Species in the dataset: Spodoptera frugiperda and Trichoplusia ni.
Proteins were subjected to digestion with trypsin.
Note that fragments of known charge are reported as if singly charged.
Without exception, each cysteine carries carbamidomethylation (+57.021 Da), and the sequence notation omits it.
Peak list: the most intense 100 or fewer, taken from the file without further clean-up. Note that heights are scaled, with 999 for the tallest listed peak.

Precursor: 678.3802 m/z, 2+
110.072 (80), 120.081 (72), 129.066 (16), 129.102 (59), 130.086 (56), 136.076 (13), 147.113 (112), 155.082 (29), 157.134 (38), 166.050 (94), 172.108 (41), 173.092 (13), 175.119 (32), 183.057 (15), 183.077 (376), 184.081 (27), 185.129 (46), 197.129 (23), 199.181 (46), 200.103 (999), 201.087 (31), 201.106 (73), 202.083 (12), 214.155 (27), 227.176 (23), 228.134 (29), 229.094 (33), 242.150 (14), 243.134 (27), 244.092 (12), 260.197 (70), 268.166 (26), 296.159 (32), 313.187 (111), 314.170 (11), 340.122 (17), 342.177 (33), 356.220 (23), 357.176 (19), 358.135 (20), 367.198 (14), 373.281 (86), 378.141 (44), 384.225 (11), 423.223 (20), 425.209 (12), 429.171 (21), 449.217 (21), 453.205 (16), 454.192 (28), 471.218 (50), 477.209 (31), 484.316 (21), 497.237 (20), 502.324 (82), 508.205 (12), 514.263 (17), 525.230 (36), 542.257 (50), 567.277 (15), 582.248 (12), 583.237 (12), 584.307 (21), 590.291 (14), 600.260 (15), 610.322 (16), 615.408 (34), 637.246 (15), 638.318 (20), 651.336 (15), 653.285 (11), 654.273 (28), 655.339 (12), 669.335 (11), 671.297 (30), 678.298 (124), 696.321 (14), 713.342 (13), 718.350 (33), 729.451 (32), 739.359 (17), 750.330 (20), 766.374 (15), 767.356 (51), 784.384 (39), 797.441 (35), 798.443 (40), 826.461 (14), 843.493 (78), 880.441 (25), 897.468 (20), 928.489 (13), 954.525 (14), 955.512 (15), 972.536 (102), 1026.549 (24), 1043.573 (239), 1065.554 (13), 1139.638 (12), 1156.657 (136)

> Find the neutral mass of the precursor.
In daltons, 1354.746, from (m/z − 1.00728) × 2.

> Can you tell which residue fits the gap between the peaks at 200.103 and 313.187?
A gap of 113.084 fits leucine or isoleucine (L/I), residue mass 113.084.

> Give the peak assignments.
147.11  y1
260.20  y2
373.28  y3
502.32  y4
615.41  y5
729.45  y6
843.49  y7
972.54  y8
1043.57  y9
1156.66  y10
200.10  b2
313.19  b3
384.23  b4
129.10  y1-H2O
130.09  y1-NH3
484.32  y4-H2O
356.22  y6-H2O 2+
826.46  y7-NH3
954.53  y8-H2O
955.51  y8-NH3
1026.55  y9-NH3
1139.64  y10-NH3
183.08  b2-NH3
296.16  b3-NH3
367.20  b4-NH3
172.11  a2
157.13  internal IA-CO
173.09  internal AE-CO
185.13  internal IA
199.18  internal LL-CO
201.09  internal AE
214.16  internal QI-CO
227.18  internal LL
228.13  internal NL
229.09  internal NN
242.15  internal QI
243.13  internal LE
244.09  internal EN
314.17  internal IAE
342.18  internal NNL
357.18  internal NLE
358.14  internal ENN
429.17  internal AENN
471.22  internal ENNL
184.08  b2-NH3 isotope
201.11  b2 isotope

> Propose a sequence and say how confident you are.
AQIAENNLELLK [near certain]

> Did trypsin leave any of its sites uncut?
There are none.

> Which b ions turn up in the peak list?
b2, b3 and b4.

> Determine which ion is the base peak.
The ion observed at m/z 200.103 is b2. It represents the first 2 residues (AQ), charge 1+.